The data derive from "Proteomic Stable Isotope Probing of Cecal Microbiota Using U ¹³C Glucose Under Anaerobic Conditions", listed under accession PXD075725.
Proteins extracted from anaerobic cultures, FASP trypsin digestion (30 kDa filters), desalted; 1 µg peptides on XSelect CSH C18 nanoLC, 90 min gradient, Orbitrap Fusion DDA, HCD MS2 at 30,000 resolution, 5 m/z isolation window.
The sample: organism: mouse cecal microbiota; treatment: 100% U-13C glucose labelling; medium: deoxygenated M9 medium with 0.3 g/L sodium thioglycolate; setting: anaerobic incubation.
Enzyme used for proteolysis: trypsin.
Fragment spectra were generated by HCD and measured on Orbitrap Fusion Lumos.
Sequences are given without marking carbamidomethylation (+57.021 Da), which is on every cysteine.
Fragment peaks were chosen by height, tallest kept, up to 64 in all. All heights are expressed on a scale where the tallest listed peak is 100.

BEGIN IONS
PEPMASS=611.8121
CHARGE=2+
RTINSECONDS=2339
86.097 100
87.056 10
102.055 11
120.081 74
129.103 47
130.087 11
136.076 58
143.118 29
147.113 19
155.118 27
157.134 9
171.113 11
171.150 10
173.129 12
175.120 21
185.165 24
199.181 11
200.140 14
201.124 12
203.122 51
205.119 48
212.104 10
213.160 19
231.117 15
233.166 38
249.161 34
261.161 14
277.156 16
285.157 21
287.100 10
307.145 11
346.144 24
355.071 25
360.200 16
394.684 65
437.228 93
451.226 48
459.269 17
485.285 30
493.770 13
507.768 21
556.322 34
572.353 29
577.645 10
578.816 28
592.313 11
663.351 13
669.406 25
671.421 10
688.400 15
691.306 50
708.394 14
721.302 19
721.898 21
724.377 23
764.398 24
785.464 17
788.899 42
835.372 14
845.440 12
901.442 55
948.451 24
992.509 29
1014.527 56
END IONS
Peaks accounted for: y1+ +K at 147.113 | y2+ +C at 307.145 | y5+ +TAL at 592.313 | y6+ +A at 663.351 | y7+ +T at 764.398 | y9+ +DI at 992.509 | b2+ +VM at 231.117 | b3+ +D at 346.144 | y1-H2O+ at 129.103 | y1-NH3+ at 130.087 | a2+ at 203.122 | imm L/I at 86.097
Interpretation: VMDITATALCK
Conf.: 90%
Other possibilities: VMDLTATALCK (confidence 10%)
These differ only by I and L, which have the same mass.
Modified residues: only the fixed ones | Monoisotopic mass: 1221.6097 Da | Mass error: -0.1 ppm | Backbone bonds with an ion: 7 of 10